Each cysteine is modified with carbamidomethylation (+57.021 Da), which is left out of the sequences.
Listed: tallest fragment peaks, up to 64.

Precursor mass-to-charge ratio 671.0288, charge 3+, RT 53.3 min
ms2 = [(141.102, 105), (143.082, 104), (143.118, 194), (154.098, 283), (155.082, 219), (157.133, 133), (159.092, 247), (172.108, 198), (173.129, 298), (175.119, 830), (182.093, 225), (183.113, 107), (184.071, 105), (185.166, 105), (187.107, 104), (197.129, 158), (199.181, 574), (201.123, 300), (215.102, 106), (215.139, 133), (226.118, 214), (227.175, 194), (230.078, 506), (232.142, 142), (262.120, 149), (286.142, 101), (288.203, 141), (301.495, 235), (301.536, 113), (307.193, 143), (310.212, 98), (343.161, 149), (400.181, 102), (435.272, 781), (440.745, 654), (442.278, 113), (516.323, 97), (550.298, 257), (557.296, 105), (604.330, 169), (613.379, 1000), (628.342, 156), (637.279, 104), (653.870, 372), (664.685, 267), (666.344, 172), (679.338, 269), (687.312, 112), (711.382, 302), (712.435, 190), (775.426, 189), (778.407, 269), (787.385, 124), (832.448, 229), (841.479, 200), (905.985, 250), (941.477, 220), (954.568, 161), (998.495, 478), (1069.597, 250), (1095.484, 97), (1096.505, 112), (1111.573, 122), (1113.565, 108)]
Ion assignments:
y6 613.379
y1 175.119
a2 199.181
y10 1069.597
y8 841.479
y3-NH3 2+ 172.108
b2 227.175
y7 712.435
y9 954.568
y6 2+ 307.193
y2 232.142
y4-NH3 442.278
b3-H2O 310.212
y5 516.323
Potential peptides:
* ILTVDDDGLDLEVPGVKGR: firm, 99%
Mods: none | Elemental formula: C87H147N23O31 | Monoisotopic mass: 2010.0633 Da | Precursor mass error: +0.6 ppm | Share of listed intensity explained: 28% | Bonds covered: 9 of 18 | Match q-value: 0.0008 | Observed mass: 2010.065 Da

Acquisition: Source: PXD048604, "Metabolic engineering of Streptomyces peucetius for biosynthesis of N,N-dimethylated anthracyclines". Sampled organism(s): Streptomyces peucetius subsp. caesius. Digestion was done with trypsin. Note that the data were acquired on Q Exactive HF with HCD fragmentation.